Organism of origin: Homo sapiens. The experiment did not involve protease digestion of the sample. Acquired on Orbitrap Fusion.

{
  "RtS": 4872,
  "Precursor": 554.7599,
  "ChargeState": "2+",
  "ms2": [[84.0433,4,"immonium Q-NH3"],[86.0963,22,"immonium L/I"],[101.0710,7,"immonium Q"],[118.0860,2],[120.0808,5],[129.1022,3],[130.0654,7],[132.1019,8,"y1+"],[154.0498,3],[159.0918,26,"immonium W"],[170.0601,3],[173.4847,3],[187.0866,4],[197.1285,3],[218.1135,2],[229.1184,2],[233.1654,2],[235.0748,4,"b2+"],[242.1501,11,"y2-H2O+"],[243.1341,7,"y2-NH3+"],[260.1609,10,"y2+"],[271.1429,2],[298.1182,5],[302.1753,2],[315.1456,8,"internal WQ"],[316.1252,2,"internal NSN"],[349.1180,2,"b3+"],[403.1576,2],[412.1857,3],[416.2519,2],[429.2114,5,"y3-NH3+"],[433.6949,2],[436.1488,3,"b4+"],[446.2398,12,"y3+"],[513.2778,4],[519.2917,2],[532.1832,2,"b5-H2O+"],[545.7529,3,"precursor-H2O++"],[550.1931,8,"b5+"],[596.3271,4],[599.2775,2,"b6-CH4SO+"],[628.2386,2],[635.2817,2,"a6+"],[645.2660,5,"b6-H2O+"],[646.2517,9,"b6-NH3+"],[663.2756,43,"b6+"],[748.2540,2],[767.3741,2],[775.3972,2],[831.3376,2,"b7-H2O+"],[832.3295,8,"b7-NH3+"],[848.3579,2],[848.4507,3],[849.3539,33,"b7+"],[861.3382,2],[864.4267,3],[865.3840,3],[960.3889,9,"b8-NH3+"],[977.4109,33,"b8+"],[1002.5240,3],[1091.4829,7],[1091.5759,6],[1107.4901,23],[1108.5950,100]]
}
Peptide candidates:
1. SM[Oxidation]NSNIWQI | 0.99
PTMs: oxidation on M2
Precursor error: +3.0 ppm
Bonds covered: 7 of 8
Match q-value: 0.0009
Protein match: TELO2-interacting protein 1 homolog (TTI1, O43156)
Position in protein: 619-627
Protein's organism: Homo sapiens